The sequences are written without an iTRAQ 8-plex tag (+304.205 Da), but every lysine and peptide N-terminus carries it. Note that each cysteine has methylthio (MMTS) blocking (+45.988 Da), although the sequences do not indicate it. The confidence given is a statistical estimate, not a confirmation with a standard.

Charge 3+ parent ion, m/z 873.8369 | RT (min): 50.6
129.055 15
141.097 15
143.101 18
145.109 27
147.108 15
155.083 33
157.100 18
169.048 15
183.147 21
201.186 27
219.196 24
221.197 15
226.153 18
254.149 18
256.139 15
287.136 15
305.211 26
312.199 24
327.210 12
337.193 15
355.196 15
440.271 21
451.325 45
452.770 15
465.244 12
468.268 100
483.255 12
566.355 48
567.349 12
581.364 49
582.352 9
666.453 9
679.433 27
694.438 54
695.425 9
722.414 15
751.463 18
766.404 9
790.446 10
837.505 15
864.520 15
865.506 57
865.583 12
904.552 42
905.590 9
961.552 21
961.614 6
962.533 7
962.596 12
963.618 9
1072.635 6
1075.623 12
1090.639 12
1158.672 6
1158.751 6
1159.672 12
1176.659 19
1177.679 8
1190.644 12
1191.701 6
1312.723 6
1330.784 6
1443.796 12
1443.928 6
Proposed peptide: YILGNPLTPGVTQGPQIDK [confident]
Modified residues: only the fixed ones
Formula: C105[13C]14H195N29[15N]2O34
Mass error: -0.2 ppm
Intensity explained: 55%
Bond coverage: 12 of 18
Protein: Aldehyde dehydrogenase 1A1 (ALDH1A1, P00352)
Protein's organism: Homo sapiens
Fragment annotation:
155.083 → internal PG
254.149 → internal PGV
287.136 → internal TQG
305.211 → cleaved tag
355.196 → internal TPGV
451.325 → y1
452.770 → y5^2
468.268 → b1
483.255 → internal PGVTQ
566.355 → y2
581.364 → b2
666.453 → a3
679.433 → y3
694.438 → b3
722.414 → y11^2
751.463 → b4
790.446 → y4-NH3
865.506 → b5
904.552 → y5
961.552 → y6
1158.672 → b8-H2O
1159.672 → b8-NH3
1330.784 → b10
1443.796 → y11

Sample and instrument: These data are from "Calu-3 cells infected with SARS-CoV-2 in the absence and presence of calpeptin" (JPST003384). The sample derives from Homo sapiens. Sample details: strain: Calu-3; material: cells. Enzyme: trypsin. Acquisition was done on TripleTOF 5600.